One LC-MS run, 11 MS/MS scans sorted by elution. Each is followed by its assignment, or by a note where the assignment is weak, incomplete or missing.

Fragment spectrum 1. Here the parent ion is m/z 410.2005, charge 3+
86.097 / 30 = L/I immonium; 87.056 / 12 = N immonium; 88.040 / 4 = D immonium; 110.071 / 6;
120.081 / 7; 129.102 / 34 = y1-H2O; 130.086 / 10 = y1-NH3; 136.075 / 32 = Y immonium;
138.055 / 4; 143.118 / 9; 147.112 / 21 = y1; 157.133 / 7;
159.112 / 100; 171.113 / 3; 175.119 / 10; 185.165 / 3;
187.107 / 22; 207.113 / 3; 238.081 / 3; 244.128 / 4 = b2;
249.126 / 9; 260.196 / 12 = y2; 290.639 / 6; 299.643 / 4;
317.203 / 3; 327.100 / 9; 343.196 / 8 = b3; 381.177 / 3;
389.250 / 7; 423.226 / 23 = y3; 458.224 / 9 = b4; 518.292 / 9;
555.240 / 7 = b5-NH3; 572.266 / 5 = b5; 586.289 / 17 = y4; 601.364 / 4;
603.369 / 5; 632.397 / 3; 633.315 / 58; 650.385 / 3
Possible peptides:
#1 KDVDNAYM(diox)IK (fairly high, 90%)
Molecular formula: C52H85N13O19S | Precursor mass error: -0.7 ppm | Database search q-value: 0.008 | Species: Homo sapiens

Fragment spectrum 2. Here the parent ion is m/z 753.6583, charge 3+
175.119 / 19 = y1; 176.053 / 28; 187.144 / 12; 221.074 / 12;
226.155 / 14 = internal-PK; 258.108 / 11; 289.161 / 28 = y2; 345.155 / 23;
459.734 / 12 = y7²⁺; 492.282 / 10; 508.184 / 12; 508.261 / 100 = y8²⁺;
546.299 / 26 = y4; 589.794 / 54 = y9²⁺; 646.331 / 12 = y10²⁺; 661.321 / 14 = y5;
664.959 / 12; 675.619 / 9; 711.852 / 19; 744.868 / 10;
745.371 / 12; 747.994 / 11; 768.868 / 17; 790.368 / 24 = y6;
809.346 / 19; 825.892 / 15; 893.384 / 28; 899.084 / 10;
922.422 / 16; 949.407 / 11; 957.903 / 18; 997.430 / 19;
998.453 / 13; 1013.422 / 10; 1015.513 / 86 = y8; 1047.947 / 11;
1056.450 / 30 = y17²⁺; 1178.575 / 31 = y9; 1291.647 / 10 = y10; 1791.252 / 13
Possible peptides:
#1 FCQE(-h2o)CNNM(ox)LYPKEDKENR (low, 60%)

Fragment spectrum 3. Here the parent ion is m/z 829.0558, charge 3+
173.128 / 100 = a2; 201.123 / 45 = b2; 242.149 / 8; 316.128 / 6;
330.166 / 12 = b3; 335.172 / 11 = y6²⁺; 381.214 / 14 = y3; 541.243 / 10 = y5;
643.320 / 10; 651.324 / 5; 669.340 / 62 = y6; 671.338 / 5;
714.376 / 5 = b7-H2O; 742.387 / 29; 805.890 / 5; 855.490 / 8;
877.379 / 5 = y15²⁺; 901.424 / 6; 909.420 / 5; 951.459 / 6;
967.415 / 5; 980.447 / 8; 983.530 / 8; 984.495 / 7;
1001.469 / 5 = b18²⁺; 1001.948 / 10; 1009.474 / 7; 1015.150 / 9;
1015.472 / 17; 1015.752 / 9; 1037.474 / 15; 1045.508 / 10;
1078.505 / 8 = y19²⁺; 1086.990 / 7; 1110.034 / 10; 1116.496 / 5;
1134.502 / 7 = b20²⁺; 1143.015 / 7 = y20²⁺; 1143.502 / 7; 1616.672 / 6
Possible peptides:
#1 SLESTTLTEKEGEIYC(diox)KGCYAK (low, 40%)

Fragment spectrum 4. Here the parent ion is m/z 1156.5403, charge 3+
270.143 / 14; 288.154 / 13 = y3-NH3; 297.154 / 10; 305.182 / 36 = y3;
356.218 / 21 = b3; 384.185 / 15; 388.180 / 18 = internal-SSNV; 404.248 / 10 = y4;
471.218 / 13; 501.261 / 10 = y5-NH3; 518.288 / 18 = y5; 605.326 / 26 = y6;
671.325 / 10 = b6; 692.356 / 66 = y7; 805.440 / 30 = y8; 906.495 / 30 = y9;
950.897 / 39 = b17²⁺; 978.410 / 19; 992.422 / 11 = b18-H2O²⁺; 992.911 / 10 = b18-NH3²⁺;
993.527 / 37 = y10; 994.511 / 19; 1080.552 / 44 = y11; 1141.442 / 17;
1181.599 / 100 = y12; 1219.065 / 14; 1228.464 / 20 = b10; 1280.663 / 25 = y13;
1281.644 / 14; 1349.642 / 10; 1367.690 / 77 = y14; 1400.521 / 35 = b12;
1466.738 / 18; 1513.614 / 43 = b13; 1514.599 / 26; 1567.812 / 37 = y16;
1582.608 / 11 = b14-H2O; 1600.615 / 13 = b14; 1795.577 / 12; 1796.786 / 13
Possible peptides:
#1 LLEGEECRMS(ph)GDLSSNVTVSVTSSTISSNVASK (medium, 65%)

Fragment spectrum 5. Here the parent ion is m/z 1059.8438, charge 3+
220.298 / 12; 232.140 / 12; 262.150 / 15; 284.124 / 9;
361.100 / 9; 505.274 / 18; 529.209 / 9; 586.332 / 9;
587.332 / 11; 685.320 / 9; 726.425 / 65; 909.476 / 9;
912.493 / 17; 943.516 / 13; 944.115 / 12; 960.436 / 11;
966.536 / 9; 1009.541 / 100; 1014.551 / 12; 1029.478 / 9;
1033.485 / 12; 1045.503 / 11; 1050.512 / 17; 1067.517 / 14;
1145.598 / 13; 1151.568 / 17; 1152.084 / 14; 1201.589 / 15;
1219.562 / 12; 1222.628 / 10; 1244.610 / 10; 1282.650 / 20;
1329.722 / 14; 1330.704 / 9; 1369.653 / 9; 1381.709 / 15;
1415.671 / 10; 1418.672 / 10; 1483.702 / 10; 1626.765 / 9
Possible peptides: unknown

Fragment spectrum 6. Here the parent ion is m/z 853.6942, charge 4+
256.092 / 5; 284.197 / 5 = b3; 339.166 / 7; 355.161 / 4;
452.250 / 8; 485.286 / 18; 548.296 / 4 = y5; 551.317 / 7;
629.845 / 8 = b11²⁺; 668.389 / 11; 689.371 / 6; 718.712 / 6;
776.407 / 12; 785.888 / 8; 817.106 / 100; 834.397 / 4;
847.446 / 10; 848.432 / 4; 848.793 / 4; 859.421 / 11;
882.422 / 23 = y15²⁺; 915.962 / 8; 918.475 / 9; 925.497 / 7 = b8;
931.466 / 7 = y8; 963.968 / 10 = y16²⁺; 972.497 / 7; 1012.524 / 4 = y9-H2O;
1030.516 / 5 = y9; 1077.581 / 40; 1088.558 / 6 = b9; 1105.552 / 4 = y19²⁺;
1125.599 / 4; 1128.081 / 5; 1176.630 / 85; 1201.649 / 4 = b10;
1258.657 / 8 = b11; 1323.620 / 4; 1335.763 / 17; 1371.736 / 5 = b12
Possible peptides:
#1 ALVDQRELYLGLLYPTEDYKVYGYVTNSK as its M+1 isotope (fairly high, 90%)
Molecular formula: C158H240N36O48 | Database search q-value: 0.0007 | Species: Homo sapiens

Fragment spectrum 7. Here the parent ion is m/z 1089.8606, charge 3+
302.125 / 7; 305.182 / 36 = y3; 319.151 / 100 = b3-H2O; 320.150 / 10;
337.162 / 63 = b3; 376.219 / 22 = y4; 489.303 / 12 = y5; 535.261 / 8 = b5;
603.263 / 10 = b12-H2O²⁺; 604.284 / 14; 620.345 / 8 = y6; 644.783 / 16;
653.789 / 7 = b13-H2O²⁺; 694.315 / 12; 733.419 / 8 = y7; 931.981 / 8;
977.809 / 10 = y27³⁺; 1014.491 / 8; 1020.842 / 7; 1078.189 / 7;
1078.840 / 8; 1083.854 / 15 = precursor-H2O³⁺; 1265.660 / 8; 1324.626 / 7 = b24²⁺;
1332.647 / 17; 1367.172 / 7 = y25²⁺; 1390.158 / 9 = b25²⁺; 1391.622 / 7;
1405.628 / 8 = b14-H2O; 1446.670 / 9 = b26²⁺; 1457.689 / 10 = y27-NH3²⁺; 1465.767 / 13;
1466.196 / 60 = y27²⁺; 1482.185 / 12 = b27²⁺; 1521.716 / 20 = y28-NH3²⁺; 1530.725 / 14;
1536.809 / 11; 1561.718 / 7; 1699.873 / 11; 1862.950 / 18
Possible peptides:
#1 HAQPTCP(ox)GAQLCTVYYASLNFRD(-h2o)IMLATGK (low, 40%)

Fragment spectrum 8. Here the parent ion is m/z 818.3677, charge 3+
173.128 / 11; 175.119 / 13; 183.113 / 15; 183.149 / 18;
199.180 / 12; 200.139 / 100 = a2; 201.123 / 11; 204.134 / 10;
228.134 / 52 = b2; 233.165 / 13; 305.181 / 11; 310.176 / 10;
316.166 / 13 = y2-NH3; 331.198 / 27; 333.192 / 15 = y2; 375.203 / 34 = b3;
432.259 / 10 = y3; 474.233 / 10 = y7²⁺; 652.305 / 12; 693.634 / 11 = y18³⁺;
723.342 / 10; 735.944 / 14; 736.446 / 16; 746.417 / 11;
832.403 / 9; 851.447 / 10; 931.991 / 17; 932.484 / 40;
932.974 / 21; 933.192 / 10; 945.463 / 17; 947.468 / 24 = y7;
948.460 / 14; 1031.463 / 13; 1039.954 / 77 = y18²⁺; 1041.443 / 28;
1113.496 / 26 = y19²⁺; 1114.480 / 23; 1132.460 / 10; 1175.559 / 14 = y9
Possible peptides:
#1 NLFPCGD(-h2o)SM(ox)VCIIDDREDVWK (very low, 20%)
#2 NLFPCGDS(-h2o)M(ox)VCIIDDREDVWK (very low, 15%)

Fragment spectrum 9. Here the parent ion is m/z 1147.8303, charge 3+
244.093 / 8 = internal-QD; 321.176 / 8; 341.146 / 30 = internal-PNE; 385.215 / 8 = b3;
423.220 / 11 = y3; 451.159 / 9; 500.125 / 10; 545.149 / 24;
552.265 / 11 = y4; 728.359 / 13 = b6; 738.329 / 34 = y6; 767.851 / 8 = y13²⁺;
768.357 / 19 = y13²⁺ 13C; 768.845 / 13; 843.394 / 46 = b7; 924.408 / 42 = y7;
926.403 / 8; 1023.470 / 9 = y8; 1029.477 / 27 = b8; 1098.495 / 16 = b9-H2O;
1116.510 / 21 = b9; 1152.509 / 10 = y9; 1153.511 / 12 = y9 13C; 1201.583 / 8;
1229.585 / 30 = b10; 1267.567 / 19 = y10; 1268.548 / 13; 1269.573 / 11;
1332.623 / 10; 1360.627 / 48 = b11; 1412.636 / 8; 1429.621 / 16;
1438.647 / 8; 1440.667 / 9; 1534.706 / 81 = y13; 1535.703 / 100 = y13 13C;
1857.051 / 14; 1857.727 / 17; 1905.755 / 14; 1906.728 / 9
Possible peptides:
#1 RVETNQDWSLMCPNECPGLDEVWGEEFEK as its M+1 isotope (low, 60%)
#2 RVETNQDWSLMCPN(deam)ECPGLDEVWGEEFEK (very low, 35%)
Species: Homo sapiens

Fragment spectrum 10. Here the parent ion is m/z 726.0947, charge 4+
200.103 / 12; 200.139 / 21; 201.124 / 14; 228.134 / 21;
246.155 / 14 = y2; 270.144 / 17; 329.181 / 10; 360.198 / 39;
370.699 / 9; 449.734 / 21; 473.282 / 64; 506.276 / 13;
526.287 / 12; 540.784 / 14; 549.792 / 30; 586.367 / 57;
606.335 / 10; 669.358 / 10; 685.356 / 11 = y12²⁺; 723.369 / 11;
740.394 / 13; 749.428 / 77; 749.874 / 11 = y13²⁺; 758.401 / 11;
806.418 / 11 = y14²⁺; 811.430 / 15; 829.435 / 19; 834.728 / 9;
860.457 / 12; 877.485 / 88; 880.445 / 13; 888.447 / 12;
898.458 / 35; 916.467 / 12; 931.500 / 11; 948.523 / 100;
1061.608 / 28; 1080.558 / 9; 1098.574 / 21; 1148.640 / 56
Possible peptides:
#1 FSLDVCEAMEYLEGNNFVHRDLAAR as its M+2 isotope (low, 60%)

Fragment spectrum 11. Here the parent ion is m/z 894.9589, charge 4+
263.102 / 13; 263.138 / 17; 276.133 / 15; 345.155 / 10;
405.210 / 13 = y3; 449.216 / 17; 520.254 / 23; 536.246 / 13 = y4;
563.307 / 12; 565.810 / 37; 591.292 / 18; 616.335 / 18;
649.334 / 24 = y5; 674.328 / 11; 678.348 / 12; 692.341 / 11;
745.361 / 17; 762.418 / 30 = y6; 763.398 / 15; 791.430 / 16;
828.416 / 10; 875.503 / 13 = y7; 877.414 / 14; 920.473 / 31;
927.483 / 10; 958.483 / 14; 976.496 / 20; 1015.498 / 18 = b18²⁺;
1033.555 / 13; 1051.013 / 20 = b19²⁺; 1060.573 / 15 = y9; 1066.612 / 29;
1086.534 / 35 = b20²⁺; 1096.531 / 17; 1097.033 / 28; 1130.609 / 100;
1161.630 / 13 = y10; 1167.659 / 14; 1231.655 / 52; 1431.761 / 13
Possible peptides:
#1 NSEGSLDRLYDTHITVLDAALETGQLIIMETR as its M+2 isotope (fairly high, 90%)
Molecular formula: C153H252N42O54S | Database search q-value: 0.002 | Species: Homo sapiens

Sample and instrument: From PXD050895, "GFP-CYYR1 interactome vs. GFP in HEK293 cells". Sample: Homo sapiens. Digest: trypsin. The spectra come from Q Exactive HF-X, and fragmentation was by HCD.